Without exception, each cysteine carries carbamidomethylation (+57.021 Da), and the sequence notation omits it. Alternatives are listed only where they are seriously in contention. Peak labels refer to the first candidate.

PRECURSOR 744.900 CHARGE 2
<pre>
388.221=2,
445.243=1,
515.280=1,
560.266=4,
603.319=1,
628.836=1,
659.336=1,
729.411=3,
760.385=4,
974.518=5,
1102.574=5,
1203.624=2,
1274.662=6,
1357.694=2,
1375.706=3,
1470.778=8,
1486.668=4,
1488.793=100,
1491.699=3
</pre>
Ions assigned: 388.221 y4; 445.243 y5 +G; 560.266 y6 +D; 659.336 y7 +V; 760.385 y8 +T; 974.518 y9 +K[hydroxyisobutyryl]; 1102.574 y10 +Q; 1203.624 y11 +T; 1274.662 y12 +A; 1375.706 y13 +T; 515.280 b5; 729.411 b6 +K[hydroxyisobutyryl]; 628.836 y12-H2O 2+; 1357.694 y13-H2O; 1488.793 precursor
Shortlist:
#1 ITATQK[hydroxyisobutyryl]TVDGPSGK (confidence 90%)
Formula: C63H109N17O24 | Theoretical neutral mass: 1487.7831 Da | Intensity explained: 90% | Residues whose order the peaks leave open: P11-K14

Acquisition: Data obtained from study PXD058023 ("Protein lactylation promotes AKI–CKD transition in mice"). The sample was taken from Mus musculus. Sample conditions: material: kidney. The digestion used trypsin. Measurements were performed with timsTOF Pro as the instrument. Fragment m/z values are singly charged equivalents where a charge could be assigned, and as recorded otherwise.